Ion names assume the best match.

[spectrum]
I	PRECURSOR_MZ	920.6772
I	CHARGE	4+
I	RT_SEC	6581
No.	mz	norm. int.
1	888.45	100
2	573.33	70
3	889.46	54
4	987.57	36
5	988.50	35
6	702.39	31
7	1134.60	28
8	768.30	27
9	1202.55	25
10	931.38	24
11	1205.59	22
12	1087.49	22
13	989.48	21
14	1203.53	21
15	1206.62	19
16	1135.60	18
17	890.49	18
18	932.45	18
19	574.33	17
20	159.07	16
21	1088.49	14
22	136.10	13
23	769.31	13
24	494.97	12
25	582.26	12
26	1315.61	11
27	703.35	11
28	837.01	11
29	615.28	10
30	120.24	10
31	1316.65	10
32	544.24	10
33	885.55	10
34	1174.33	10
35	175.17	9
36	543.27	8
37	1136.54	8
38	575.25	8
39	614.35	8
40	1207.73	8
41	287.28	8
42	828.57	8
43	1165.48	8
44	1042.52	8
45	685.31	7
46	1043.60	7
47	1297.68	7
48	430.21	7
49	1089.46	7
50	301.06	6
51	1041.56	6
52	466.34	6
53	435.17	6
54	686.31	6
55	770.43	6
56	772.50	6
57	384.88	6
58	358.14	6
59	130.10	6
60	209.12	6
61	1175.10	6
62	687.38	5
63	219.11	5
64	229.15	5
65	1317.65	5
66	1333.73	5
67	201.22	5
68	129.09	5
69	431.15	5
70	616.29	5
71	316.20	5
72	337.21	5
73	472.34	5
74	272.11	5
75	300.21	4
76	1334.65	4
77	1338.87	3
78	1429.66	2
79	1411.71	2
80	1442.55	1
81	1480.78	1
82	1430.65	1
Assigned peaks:
- 888.45: y(7)
- 573.33: y(5)
- 889.46: y(7) iso1
- 987.57: y(8)
- 702.39: y(6)
- 1134.60: y(9)
- 768.30: b(7)
- 1202.55: b(11)
- 931.38: b(8)
- 1205.59: y(10)
- 1087.49: b(10)
- 1203.53: b(11) iso1
- 1206.62: y(10) iso1
- 1135.60: y(9) iso1
- 932.45: b(8) iso1
- 574.33: y(5) iso1
- 159.07: imm. W
- 1088.49: b(10) iso1
- 136.10: imm. Y
- 769.31: b(7) iso1
- 494.97: b(9)(2+)
- 582.26: b(6)
- 1315.61: b(12)
- 703.35: y(6) iso1
- 837.01: b(15)(2+)
- 120.24: imm. F
- 544.24: b(10)(2+)
- 1174.33: b(21)(2+) or y(20)-H2O(2+)
- 175.17: y(1)
- 287.28: y(5)(2+)
- 685.31: y(6)-NH3
- 466.34: b(8)(2+)
- 772.50: b(14)(2+)
- 384.88: b(7)(2+)
- 209.12: b(2)
- 1333.73: y(11)
- 337.21: b(3)
- 1334.65: y(11) iso1
- 1429.66: b(13)
- 1411.71: b(13)-H2O
- 1480.78: y(12)
- 1430.65: b(13) iso1
Proposed peptides: {"HAQGGMWYGVDINNENIADNFQAFVWEPAMVR": "almost certain, 99%"}
Molecular formula: C165H235N45O48S2; Monoisotopic mass: 3678.6773 Da; Mass error: +0.7 ppm; Backbone bonds with an ion: 21 of 31; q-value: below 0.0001; Protein's organism: Mus musculus; Order taken from the database: H1-A2, G4-M6, N16-N20, P28-V31

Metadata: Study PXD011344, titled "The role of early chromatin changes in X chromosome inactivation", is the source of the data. Taxon: Mus musculus. The sample: strain: TX1072 female embryonic stem cell line or derived clone; material: embryonic stem cell nuclear extract; extract: anti-FLAG immunoprecipitation, on-bead digest. The proteins were cleaved with trypsin. Data were collected with HCD fragmentation on Orbitrap Fusion. Fragment tolerance: 0.5 m/z.